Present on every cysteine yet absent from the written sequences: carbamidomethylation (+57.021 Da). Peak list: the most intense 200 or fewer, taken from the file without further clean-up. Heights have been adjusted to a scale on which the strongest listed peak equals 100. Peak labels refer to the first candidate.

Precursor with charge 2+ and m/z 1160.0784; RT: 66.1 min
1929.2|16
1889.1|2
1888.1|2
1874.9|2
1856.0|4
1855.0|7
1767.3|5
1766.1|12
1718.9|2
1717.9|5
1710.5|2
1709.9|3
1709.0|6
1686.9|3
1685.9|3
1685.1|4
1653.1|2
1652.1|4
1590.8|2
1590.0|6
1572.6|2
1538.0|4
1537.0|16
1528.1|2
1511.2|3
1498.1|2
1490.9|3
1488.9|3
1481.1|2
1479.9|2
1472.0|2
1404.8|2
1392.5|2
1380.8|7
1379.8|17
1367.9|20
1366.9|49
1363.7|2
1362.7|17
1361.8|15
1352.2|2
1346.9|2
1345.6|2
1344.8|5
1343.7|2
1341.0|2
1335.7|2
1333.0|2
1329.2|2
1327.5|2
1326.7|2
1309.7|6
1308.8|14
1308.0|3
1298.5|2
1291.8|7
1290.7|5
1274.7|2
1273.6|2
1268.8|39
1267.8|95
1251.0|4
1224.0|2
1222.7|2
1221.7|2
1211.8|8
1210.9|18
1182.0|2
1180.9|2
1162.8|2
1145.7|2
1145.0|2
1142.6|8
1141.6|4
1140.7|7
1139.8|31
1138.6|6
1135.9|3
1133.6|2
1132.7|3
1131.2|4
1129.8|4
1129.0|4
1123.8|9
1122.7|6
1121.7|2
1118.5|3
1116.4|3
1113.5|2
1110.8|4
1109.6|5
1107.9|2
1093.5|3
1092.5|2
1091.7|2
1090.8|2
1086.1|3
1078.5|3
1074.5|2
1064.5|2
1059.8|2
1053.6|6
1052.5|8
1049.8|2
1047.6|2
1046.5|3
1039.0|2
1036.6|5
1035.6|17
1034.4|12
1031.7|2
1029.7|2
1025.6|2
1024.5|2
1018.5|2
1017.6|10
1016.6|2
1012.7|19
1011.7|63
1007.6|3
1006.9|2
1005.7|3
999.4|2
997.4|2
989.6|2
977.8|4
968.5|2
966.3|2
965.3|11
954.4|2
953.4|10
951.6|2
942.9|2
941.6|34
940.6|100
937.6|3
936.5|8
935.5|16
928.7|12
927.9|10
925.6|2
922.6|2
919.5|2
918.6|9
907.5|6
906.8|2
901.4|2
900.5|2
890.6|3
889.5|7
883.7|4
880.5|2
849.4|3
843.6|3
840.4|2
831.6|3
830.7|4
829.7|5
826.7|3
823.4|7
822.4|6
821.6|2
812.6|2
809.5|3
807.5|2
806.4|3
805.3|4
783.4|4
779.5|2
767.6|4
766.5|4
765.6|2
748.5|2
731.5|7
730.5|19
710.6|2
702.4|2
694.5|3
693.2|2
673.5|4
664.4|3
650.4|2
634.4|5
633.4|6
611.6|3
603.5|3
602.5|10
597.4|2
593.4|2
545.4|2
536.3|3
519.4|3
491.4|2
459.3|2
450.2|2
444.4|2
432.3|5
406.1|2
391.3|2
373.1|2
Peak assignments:
536.3: b4-H2O
545.4: y4
593.4: b5-H2O
602.5: y5
603.5: y5 M+1
673.5: y6
730.5: y7
731.5: y7 M+1
766.5: b7-NH3
783.4: b7
822.4: b8-H2O
823.4: b8-NH3
843.6: y8
922.6: y9-H2O
935.5: b9-H2O
940.6: y9
941.6: y9 M+1
953.4: b9
954.4: b9 M+1
965.3: y20 2+
1011.7: y10
1012.7: y10 M+1
1034.4: b10-H2O
1035.6: b10-NH3
1036.6: b10-NH3 M+1
1052.5: b10
1053.6: b10 M+1
1109.6: b11
1110.8: b11 M+1
1122.7: y11-NH3
1139.8: y11
1140.7: y11 M+1
1210.9: y12
1211.8: y12 M+1
1267.8: y13
1268.8: y13 M+1
1290.7: b13-H2O
1291.8: b13-NH3
1308.8: b13
1309.7: b13 M+1
1361.8: b14-H2O
1362.7: b14-NH3
1363.7: b14-NH3 M+1
1366.9: y14
1367.9: y14 M+1
1379.8: b14
1380.8: b14 M+1
1479.9: y15
1481.1: y15 M+1
1537.0: y16
1538.0: y16 M+1
1590.0: b16
1590.8: b16 M+1
1652.1: y17
1653.1: y17 M+1
1709.0: y18
1709.9: y18 M+1
1717.9: b18
1718.9: b18 M+1
1766.1: y19
1888.1: b20
1889.1: b20 M+1
1929.2: y20
Interpretation: ENFYGGN[Deamidated]GIVGAQAPLGAGLAWR
Conf.: 98%
Modifications: deamidation on N7
Elemental formula: C105H155N29O31
Calculated monoisotopic mass: 2318.1444 Da
Mass error: -0.9 ppm
Explained intensity: 68%
Cleavages seen: 18 of 22
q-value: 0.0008
Organism: Trypanosoma brucei
Neutral mass: 2318.142 Da

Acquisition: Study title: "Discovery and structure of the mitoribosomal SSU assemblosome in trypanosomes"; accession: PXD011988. organism=Trypanosoma brucei brucei TREU927. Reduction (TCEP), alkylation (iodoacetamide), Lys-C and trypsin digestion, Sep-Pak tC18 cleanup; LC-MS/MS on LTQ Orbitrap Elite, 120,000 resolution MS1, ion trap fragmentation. The sample: strain: TREU927; material: affinity-purified mitoribosomal small subunit assembly intermediate. Enzymatic digestion was performed using trypsin. The data come from LTQ Orbitrap Elite. Fragment tolerance: 0.5 m/z.